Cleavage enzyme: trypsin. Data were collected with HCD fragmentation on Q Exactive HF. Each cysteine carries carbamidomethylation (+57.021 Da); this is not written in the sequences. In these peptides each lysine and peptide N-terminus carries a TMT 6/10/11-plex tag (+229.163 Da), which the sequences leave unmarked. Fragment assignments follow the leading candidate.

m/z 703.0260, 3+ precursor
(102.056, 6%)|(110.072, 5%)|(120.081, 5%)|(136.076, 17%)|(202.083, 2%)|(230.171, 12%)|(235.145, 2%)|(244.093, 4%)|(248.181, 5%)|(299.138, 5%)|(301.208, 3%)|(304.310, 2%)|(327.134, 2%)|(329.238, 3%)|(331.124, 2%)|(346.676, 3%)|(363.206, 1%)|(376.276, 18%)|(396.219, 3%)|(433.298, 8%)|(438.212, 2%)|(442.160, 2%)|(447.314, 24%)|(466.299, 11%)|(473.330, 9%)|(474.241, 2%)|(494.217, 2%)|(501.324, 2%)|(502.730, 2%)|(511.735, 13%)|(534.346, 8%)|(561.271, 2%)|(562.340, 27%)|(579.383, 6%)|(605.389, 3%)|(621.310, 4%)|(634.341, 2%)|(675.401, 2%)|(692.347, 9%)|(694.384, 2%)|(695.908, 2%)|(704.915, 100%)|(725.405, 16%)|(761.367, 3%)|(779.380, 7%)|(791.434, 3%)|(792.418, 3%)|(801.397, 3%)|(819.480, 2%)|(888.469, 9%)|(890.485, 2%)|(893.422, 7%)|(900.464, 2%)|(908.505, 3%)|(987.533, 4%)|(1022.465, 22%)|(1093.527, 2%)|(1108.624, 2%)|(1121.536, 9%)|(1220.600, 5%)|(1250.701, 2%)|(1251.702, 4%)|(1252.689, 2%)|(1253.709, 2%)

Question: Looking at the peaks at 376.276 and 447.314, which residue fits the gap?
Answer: Taking the difference yields 71.038, in agreement with alanine (A), residue mass 71.037.

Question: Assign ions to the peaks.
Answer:
  376.276 y1 +K
  447.314 y2 +A
  474.241 b2 +ED
  621.310 b3 +F
  692.347 b4 +A
  779.380 b5 +S
  893.422 b6 +N
  1022.465 b7 +E
  1121.536 b8 +V
  1220.600 b9 +V
  761.367 b5-H2O
  331.124 int(SNE)
  102.056 immonium E
  120.081 immonium F
  136.076 immonium Y
  230.171 whole tag

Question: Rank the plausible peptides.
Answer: EDFASNEVVYYNAK, very likely, 90%

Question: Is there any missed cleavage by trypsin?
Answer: No missed cleavages.